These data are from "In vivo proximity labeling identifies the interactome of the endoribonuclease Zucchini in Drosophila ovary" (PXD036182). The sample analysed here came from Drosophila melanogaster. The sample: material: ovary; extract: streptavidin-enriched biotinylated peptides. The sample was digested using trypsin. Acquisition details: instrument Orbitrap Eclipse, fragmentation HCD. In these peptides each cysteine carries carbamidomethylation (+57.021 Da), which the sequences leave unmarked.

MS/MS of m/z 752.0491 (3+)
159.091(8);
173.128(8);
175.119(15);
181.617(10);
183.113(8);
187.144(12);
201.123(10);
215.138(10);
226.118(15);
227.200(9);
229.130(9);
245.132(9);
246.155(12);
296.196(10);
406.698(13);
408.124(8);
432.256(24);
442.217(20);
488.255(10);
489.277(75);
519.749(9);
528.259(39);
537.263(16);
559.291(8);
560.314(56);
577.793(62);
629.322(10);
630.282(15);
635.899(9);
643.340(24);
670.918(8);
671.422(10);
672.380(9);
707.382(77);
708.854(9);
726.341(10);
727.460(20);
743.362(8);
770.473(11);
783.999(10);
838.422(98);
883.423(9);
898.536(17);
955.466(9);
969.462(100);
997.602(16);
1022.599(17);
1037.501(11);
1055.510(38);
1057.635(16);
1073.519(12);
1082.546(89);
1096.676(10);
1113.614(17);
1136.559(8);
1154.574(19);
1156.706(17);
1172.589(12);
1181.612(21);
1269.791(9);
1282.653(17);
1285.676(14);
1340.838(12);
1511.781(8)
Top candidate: QAGSTGQLSAATVIMMFAGSVAR [high]
Formula: C95H160N28O31S2
Monoisotopic mass: 2253.1246 Da
Matched intensity: 59%
Bonds covered: 13 of 22
From protein: Mannose-P-dolichol utilization defect 1 protein homolog (CG3792, Q9VMW8)
Residues: 173-195
Observed mass: 2253.125 Da
Cleavage: one end was not made by the enzyme
Fragment annotation: 173.128 [internal LS-28] | 175.119 [y1] | 183.113 [internal LS-18] | 201.123 [internal LS] | 229.130 [a3] | 245.132 [internal IM] | 246.155 [y2] | 432.256 [y4] | 489.277 [y5] | 560.314 [y6] | 630.282 [b7] | 707.382 [y7] | 726.341 [b8-17] | 743.362 [b8] | 838.422 [y8] | 883.423 [b10-18] | 969.462 [y9] | 1055.510 [b12-18] | 1073.519 [b12] | 1082.546 [y10] | 1154.574 [b13-18] | 1172.589 [b13] | 1181.612 [y11] | 1282.653 [y12] | 1285.676 [b14] | 1511.781 [y15]